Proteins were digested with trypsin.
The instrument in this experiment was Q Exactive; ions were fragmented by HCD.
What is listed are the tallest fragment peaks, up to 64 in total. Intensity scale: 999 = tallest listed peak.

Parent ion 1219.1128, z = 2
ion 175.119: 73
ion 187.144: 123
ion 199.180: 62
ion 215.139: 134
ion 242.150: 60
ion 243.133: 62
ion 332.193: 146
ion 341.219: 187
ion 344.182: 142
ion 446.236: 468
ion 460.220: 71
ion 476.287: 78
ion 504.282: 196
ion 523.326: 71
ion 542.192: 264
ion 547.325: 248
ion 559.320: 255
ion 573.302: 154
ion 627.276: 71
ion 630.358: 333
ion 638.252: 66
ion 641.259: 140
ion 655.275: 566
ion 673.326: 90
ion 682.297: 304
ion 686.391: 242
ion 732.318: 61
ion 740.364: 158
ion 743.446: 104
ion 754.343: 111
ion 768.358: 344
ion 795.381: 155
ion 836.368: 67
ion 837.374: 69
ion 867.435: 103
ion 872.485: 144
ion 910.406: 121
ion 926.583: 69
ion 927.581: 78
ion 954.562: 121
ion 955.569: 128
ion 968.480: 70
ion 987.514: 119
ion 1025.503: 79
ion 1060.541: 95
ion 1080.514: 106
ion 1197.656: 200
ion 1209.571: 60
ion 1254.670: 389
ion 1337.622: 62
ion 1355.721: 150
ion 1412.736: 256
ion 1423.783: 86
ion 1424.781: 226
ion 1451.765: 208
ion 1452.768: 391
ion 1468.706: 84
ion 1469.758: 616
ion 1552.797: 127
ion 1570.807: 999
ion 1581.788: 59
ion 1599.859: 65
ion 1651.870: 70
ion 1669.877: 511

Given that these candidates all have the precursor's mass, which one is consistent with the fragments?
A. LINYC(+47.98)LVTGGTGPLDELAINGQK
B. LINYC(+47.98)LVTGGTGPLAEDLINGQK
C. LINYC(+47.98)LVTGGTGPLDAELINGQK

A; LINYC(+47.98)LVTGGTGPLDELAINGQK. Tally of matched b and y ions: 22 for A, 19 for B and 20 for C.

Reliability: strong, 90%
Marked peaks: 332.19 is y3 +GQK, 446.24 is y4 +N, 559.32 is y5 +I, 630.36 is y6 +A, 743.45 is y7 +L, 872.49 is y8 +E, 987.51 is y9 +D, 1197.66 is y11 +PL, 1254.67 is y12 +G, 1355.72 is y13 +T, 1412.74 is y14 +G, 1469.76 is y15 +G, 1570.81 is y16 +T, 1669.88 is y17 +V, 341.22 is b3 +LIN, 504.28 is b4 +Y, 655.28 is b5 +C(+47.98), 768.36 is b6 +L, 867.44 is b7 +V, 968.48 is b8 +T, 1025.50 is b9 +G, 1337.62 is b13, 1451.77 is y15-H2O, 1552.80 is y16-H2O, 1651.87 is y17-H2O, 638.25 is b5-NH3, 199.18 is a2, 476.29 is a4, 740.36 is a6, 215.14 is int(EL-CO), 243.13 is int(EL), 542.19 is int(INYC(+47.98))